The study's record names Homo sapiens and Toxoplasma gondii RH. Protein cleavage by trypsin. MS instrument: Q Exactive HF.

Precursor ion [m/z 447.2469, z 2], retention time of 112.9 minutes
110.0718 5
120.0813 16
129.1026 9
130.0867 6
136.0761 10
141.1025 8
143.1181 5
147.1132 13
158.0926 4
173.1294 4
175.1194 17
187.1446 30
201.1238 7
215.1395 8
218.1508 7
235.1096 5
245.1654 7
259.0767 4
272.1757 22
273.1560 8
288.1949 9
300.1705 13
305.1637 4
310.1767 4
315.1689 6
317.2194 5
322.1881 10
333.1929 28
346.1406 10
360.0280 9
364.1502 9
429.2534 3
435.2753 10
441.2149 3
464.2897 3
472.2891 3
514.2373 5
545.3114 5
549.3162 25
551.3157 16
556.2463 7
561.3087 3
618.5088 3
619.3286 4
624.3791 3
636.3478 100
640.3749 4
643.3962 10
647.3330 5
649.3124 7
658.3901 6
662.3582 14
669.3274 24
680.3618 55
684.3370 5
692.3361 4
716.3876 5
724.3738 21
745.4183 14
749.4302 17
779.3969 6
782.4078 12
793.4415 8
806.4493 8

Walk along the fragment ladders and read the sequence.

A precursor at m/z 447.2469 with charge 2+ means a neutral mass of 892.479 Da.

Here is the y series, read from the C-terminus and starting from water plus a proton (19.018):
y1 175.1194: +156.1016 = R
y2 322.1881: +147.0687 = F
y3 435.2753: +113.0872 = L/I
y4 549.3162: +114.0409 = N
y5 636.3478: +87.0316 = S
y6 749.4302: +113.0824 = L/I
y7 806.4493: +57.0191 = G
Step from the final y ion to the whole peptide (MH+): 87.04 = S

The peptide assignment is SGLSNLFR, for which the calculated mass is 892.477 Da. The mass differences alone cannot distinguish L from I.

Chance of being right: 0.99
Explained peaks: y1 at 175.1194, y2 at 322.1881, y3 at 435.2753, y4 at 549.3162, y5 at 636.3478, y6 at 749.4302, y7 at 806.4493, y1-NH3 at 158.0926, y2-NH3 at 305.1637, b5-H2O at 441.2149, int(LSN) at 315.1689, imm(F) at 120.0813